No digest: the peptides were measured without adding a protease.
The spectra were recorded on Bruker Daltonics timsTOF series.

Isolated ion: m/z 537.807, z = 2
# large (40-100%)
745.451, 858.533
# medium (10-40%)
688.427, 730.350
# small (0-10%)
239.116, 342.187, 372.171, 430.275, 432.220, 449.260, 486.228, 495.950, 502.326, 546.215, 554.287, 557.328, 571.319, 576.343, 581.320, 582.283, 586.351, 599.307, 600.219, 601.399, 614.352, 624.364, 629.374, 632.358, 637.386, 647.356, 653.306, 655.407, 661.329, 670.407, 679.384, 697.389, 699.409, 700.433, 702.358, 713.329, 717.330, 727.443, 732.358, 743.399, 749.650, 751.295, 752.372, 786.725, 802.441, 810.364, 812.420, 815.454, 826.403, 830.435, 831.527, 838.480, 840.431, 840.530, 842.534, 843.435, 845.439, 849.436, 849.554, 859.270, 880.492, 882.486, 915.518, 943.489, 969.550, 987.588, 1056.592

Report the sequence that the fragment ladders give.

In neutral form, the 2+ precursor at m/z 537.807 has a mass of 1073.599 Da.

Starting from water plus a proton (19.018), the y series reads from the C-terminus:
y ion 502.326: +483.308 = an unread stretch
y ion 601.399: +99.073 = V
y ion 688.427: +87.028 = S
y ion 745.451: +57.024 = G
y ion 858.533: +113.082 = L/I
y ion 987.588: +129.055 = E
From the last y ion to the whole peptide (MH+): 87.02 = S

Combined: SELGSV[483.308 Da]. These steps give only the mass of each gap. L is written for L/I.

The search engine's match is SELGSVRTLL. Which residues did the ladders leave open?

RTLL accounts for the 483.308 gap (calc. 483.317).
Total: 1073.608 Da calculated, 1073.599 Da from the precursor.

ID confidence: 99%
Peak identities:
* 502.326 = y4
* 601.399 = y5
* 688.427 = y6
* 745.451 = y7
* 858.533 = y8
* 987.588 = y9
* 830.435 = b8
* 943.489 = b9
* 670.407 = y6-H2O
* 727.443 = y7-H2O
* 840.530 = y8-H2O
* 969.550 = y9-H2O
* 812.420 = b8-H2O
* 802.441 = a8
* 915.518 = a9